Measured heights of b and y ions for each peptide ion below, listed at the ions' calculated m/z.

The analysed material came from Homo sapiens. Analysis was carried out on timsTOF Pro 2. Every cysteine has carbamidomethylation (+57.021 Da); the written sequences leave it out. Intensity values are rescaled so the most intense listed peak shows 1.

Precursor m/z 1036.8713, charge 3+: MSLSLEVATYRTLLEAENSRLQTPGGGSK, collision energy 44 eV
- {348.1878, 0.34} (y(4)+)
- {502.2620, 0.19} (y(6)+)
- {601.3178, 0.78} (y(12)++)
- {701.3577, 0.19} (y(14)++)
- {733.3896, 0.97} (b(13)++)
- {1175.1115, 0.41} (y(22)++)
- {1224.6458, 1.00} (y(23)++)
- {1253.6521, 0.43} (b(22)++)
- {1289.1670, 0.38} (y(24)++)
- {1304.1760, 0.34} (b(23)++)
- {1345.7090, 0.38} (y(25)++)
- {1481.7506, 0.52} (b(28)++)
- {1489.2831, 0.38} (y(28)++)

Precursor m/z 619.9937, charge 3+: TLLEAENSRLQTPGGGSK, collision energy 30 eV
- {328.2231, 0.44} (b(3)+)
- {348.1878, 0.47} (y(4)+)
- {502.2620, 1.00} (y(6)+)
- {507.7644, 0.37} (b(9)++)
- {544.2964, 0.65} (y(11)++)
- {601.3178, 0.82} (y(12)++)
- {603.3097, 0.24} (y(7)+)
- {628.3357, 0.22} (b(11)++)
- {665.8391, 0.51} (y(13)++)
- {678.8595, 0.22} (b(12)++)
- {701.3577, 0.85} (y(14)++)
- {731.3682, 0.20} (y(8)+)
- {765.8790, 0.58} (y(15)++)
- {822.4210, 0.75} (y(16)++)
- {856.4341, 0.33} (b(17)++)
- {878.9630, 0.20} (y(17)++)
- {1356.7118, 0.11} (b(12)+)

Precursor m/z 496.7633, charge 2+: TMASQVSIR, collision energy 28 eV
- {233.0954, 0.42} (b(2)+)
- {288.2030, 0.53} (y(2)+)
- {304.1326, 0.10} (b(3)+)
- {375.2350, 0.58} (y(3)+)
- {391.1646, 0.53} (b(4)+)
- {474.3035, 0.65} (y(4)+)
- {602.3621, 0.09} (y(5)+)
- {689.3940, 0.41} (y(6)+)
- {760.4312, 1.00} (y(7)+)
- {891.4717, 0.09} (y(8)+)

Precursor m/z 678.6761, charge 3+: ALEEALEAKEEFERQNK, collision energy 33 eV
- {261.1557, 0.50} (y(2)+)
- {314.1711, 0.34} (b(3)+)
- {389.2143, 0.84} (y(3)+)
- {443.2137, 0.29} (b(4)+)
- {475.7382, 0.38} (y(7)++)
- {514.2507, 0.53} (b(5)+)
- {540.2595, 1.00} (y(8)++)
- {545.3154, 0.34} (y(4)+)
- {604.3069, 0.53} (y(9)++)
- {639.8255, 0.28} (y(10)++)
- {674.3580, 0.25} (y(5)+)
- {704.3468, 0.29} (y(11)++)
- {756.3774, 0.22} (b(7)+)
- {760.8888, 0.29} (y(12)++)
- {796.4073, 0.24} (y(13)++)
- {821.4265, 0.42} (y(6)+)
- {827.4146, 0.49} (b(8)+)
- {860.9286, 0.76} (y(14)++)
- {925.4500, 0.44} (y(15)++)
- {950.4690, 0.11} (y(7)+)
- {981.9920, 0.10} (y(16)++)
- {1079.5116, 0.10} (y(8)+)
- {1207.6066, 0.11} (y(9)+)
- {1407.6863, 0.10} (y(11)+)

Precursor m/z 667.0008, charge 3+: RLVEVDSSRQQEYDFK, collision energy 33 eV
- {294.1812, 0.57} (y(2)+)
- {409.2082, 0.34} (y(3)+)
- {498.3035, 0.64} (b(4)+)
- {521.7856, 0.47} (b(9)++)
- {572.2715, 1.00} (y(4)+)
- {585.8149, 0.51} (b(10)++)
- {597.3719, 0.11} (b(5)+)
- {644.3018, 0.28} (y(10)++)
- {701.3141, 0.13} (y(5)+)
- {712.3988, 0.22} (b(6)+)
- {714.3655, 0.58} (b(12)++)
- {795.8972, 0.72} (b(13)++)
- {815.8708, 0.77} (y(13)++)
- {853.4106, 0.88} (b(14)++)
- {886.4629, 0.12} (b(8)+)
- {926.9448, 0.27} (b(15)++)
- {957.4312, 0.71} (y(7)+)